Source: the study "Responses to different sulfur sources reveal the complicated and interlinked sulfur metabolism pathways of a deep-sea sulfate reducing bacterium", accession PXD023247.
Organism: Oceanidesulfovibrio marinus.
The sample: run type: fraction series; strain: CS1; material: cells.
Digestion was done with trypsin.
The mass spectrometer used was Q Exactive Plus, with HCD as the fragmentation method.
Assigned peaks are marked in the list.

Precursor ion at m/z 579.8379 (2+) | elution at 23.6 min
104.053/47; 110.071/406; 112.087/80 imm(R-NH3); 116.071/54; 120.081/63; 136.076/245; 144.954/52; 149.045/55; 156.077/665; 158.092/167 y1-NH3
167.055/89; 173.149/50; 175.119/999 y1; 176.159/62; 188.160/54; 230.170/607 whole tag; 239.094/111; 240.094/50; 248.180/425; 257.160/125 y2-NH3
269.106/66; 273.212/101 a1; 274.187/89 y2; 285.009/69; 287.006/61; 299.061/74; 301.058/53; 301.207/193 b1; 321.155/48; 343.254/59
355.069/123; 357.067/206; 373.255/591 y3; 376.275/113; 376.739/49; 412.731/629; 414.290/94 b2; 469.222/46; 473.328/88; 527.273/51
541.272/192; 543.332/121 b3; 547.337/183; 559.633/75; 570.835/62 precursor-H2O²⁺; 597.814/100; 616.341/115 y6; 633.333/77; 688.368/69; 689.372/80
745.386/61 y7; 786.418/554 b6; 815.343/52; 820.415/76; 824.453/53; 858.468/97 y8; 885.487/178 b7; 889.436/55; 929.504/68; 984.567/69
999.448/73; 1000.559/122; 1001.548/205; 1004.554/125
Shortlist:
  [+229.1629]-ALEGADVVR | almost certain
Modified residues: a TMT 6/10/11-plex tag on the N-terminus | Molecular formula: C47[13C]4H88N13[15N]O16 | Calculated mass: 1157.6607 Da | Error: +0.4 ppm | Backbone bonds with an ion: 6 of 8 | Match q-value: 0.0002